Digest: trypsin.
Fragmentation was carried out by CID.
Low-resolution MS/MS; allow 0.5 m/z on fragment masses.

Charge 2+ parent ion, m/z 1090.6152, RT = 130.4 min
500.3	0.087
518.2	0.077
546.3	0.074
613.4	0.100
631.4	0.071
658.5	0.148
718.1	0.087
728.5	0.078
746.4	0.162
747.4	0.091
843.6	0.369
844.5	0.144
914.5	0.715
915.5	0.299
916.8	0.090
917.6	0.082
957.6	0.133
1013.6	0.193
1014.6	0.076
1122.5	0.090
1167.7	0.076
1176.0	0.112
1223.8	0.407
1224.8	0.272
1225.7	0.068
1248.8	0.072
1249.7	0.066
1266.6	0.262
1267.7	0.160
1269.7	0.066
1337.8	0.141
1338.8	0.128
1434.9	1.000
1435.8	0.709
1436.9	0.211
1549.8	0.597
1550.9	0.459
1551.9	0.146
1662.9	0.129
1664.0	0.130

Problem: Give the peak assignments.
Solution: 500.3 is b5-H2O+, 518.2 is b5+, 613.4 is b6-H2O+, 631.4 is b6+, 658.5 is y6+, 718.1 is y14++, 728.5 is b7-H2O+, 746.4 is b7+, 747.4 is b7+ 13C, 843.6 is y8+ or b8+, 914.5 is y9+, 915.5 is y9+ 13C, 957.6 is b9+, 1013.6 is y10+, 1014.6 is y10+ 13C, 1167.7 is b11+, 1223.8 is y12+, 1224.8 is y12+ 13C, 1248.8 is b12-H2O+, 1266.6 is b12+, 1267.7 is b12+ 13C, 1337.8 is y13+ or b13+, 1434.9 is y14+, 1435.8 is y14+ 13C, 1549.8 is y15+, 1550.9 is y15+ 13C, 1662.9 is y16+, 1664.0 is y16+ 13C

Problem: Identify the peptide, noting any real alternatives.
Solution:
1) VTFGLIDPNPLVAGQGAEILR (very high)

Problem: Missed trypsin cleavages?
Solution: Missed sites: 0.

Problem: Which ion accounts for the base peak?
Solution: The ion observed at m/z 1434.9 is y14+. It represents the last 14 residues (PNPLVAGQGAEILR), charge 1+.

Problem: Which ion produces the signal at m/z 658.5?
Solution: Peak at m/z 658.5, assigned y6+: the last 6 residues (GAEILR), charge 1+.